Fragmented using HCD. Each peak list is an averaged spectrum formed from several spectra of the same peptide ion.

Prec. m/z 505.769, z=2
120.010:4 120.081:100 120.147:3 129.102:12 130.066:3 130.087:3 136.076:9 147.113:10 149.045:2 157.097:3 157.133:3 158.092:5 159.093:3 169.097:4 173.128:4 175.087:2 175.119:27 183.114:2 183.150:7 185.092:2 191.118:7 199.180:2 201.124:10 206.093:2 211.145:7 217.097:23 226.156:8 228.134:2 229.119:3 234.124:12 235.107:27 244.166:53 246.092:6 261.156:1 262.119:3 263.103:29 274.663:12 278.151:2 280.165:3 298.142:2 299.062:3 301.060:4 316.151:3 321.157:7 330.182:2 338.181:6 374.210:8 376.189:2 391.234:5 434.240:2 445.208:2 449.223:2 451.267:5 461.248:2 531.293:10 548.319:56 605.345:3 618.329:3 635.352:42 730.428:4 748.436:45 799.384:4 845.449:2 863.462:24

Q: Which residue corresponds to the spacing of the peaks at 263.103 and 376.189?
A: Difference 113.086, in line with leucine or isoleucine (L/I) (residue mass 113.084).

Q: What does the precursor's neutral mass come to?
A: 1009.523 Da, which is the difference m/z − 1.00728 multiplied by 2.

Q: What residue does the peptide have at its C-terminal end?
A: It is arginine (R).

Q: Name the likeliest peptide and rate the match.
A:
* FDLSPLYR - 99%

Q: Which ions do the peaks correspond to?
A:
120.081: F immonium
548.319: y(4)
748.436: y(6)
635.352: y(5)
263.103: b(2)
235.107: a(2)
175.119: y(1)
863.462: y(7)
274.663: y(4)(2+)
201.124: internal LS
531.293: y(4)-NH3
136.076: Y immonium
374.210: internal PLY
183.150: internal PL-CO
211.145: internal PL
321.157: y(2)-NH3
338.181: y(2)
158.092: y(1)-NH3
451.267: y(3)
173.128: internal LS-CO
730.428: y(6)-H2O
618.329: y(5)-NH3
157.097: internal SP-CO
316.151: internal DLS
229.119: internal DL
376.189: b(3)
185.092: internal SP
183.114: internal LS-H2O
845.449: y(7)-H2O
434.240: y(3)-NH3
298.142: internal DLS-H2O
445.208: b(4)-H2O

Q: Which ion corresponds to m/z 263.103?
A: m/z 263.103 is labelled b(2), which refers to the first 2 residues (FD), charge 1+.

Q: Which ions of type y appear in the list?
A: y1, y2, y3, y4, y5, y6 and y7.

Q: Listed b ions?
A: b2 and b3.